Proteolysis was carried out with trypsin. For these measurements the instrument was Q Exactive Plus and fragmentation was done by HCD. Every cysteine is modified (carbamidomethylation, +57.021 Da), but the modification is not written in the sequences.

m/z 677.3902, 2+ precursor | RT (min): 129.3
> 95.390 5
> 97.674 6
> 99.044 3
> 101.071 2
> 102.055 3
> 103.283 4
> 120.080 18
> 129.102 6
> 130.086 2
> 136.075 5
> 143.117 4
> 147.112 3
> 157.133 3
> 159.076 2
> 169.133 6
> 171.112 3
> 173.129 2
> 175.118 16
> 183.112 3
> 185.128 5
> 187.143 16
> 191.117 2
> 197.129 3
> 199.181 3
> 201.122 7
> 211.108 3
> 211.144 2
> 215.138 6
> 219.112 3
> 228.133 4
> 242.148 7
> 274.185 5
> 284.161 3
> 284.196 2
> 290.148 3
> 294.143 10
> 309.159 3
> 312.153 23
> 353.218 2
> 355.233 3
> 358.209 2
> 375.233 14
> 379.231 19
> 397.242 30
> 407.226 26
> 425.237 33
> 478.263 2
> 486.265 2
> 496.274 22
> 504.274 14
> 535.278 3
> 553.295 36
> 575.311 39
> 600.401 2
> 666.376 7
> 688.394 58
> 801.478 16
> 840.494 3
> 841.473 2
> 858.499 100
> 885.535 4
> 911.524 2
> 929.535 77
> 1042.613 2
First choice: [-17.0265]-QVTIAGLLAETVR (99%)
Modifications: cyclisation to pyroglutamate on the N-terminus
Molecular formula: C60H104N16O19
Theoretical neutral mass: 1352.7664 Da
Precursor error: -0.4 ppm
Share of listed intensity explained: 85%
Cleavages seen: 11 of 12
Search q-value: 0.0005
Stretches of unproven order: Q1-V2
Peak labels:
> 95.390 5 <none>
> 97.674 6 <none>
> 99.044 3 <none>
> 101.071 2 <immonium Q>
> 102.055 3 <immonium E>
> 103.283 4 <none>
> 120.080 18 <none>
> 129.102 6 <none>
> 130.086 2 <none>
> 136.075 5 <none>
> 143.117 4 <internal-GL-CO>
> 147.112 3 <none>
> 157.133 3 <internal-IA-CO>
> 159.076 2 <none>
> 169.133 6 <none>
> 171.112 3 <internal-GL>
> 173.129 2 <internal-VT-CO>
> 175.118 16 <y1>
> 183.112 3 <a2>
> 185.128 5 <internal-IA>
> 187.143 16 <internal-TI-CO>
> 191.117 2 <none>
> 197.129 3 <internal-TI-H2O>
> 199.181 3 <none>
> 201.122 7 <internal-VT>
> 211.108 3 <b2>
> 211.144 2 <none>
> 215.138 6 <internal-TI>
> 219.112 3 <none>
> 228.133 4 <none>
> 242.148 7 <internal-IAG>
> 274.185 5 <y2>
> 284.161 3 <a3>
> 284.196 2 <internal-GLL>
> 290.148 3 <none>
> 294.143 10 <b3-H2O>
> 309.159 3 <none>
> 312.153 23 <b3>
> 353.218 2 <none>
> 355.233 3 <internal-IAGL>
> 358.209 2 <y3-NH3>
> 375.233 14 <y3>
> 379.231 19 <none>
> 397.242 30 <a4>
> 407.226 26 <b4-H2O>
> 425.237 33 <b4>
> 478.263 2 <b5-H2O>
> 486.265 2 <y4-H2O>
> 496.274 22 <b5>
> 504.274 14 <y4>
> 535.278 3 <b6-H2O>
> 553.295 36 <b6>
> 575.311 39 <y5>
> 600.401 2 <none>
> 666.376 7 <b7>
> 688.394 58 <y6>
> 801.478 16 <y7>
> 840.494 3 <y8-H2O>
> 841.473 2 <y8-NH3>
> 858.499 100 <y8>
> 885.535 4 <none>
> 911.524 2 <y9-H2O>
> 929.535 77 <y9>
> 1042.613 2 <y10>